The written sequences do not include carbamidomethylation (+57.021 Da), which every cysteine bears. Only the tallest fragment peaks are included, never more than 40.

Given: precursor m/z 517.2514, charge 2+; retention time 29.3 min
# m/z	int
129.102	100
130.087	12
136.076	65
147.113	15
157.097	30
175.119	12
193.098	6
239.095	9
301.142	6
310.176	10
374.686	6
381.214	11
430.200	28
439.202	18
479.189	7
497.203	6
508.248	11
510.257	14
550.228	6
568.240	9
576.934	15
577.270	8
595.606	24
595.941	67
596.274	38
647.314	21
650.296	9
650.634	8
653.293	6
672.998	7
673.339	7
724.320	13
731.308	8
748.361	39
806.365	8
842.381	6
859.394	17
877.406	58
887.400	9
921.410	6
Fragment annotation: {"147.113": "y1", "310.176": "y2", "381.214": "y3", "510.257": "y4", "647.314": "y5", "748.361": "y6", "374.686": "y6++", "877.406": "y7", "439.202": "y7++", "157.097": "b2", "653.293": "b6", "724.320": "b7", "887.400": "b8", "130.087": "y1-NH3", "859.394": "y7-H2O", "430.200": "y7-H2O++", "129.102": "a2", "508.248": "precursor-H2O++", "497.203": "internal-ETHE", "136.076": "imm(Y)"}
Call: GVETHEAYK
Confidence: very strong
Chemical formula: C45H68N12O16
Calculated mass: 1032.4876 Da
Explained intensity: 65%
Bonds covered: 7 of 8

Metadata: Sample origin: Homo sapiens. Spectra were acquired by HCD fragmentation.